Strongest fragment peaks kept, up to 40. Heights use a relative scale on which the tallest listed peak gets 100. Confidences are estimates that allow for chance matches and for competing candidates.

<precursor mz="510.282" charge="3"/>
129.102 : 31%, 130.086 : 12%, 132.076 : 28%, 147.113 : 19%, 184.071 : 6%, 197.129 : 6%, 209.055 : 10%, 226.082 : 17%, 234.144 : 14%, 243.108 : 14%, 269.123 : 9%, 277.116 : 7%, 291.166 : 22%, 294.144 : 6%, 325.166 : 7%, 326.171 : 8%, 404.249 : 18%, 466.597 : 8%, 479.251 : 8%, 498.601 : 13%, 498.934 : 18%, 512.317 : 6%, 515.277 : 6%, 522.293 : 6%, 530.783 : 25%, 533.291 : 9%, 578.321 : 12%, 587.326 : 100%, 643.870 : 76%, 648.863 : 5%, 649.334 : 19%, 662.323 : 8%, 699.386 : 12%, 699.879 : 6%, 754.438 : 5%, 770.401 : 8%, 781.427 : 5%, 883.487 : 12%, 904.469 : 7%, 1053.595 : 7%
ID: NQLLRIEEELGSK, probability 99%
Chemical formula: C65H113N19O23
Backbone bonds with an ion: 9 of 12
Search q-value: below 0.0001
Protein match: Alpha-enolase (ENO1, P06733)
Residues: 408-420
Species: Homo sapiens
Observed mass: 1527.824 Da
Peptide ends: one end was not made by the enzyme
Explained peaks: y(1) = 147.113, y(2) = 234.144, y(3) = 291.166, y(4) = 404.249, y(5) = 533.291, y(8) = 904.469, y(9) 2+ = 530.783, y(10) 2+ = 587.326, y(11) 2+ = 643.870, b(2) = 243.108, y(1)-H2O = 129.102, y(1)-NH3 = 130.086, y(5)-H2O = 515.277, y(10)-H2O 2+ = 578.321, y(12)-NH3 2+ = 699.386, b(2)-NH3 = 226.082, int(LRIE) = 512.317

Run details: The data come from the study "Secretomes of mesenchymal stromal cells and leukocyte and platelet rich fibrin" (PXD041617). The sample comes from Homo sapiens. Conditions of this sample: material: L-PRF conditioned medium; extract: conditioned medium, 3 kDa ultrafiltration. Proteins were proteolysed with trypsin. Instrument and fragmentation method: LTQ Orbitrap Elite, HCD.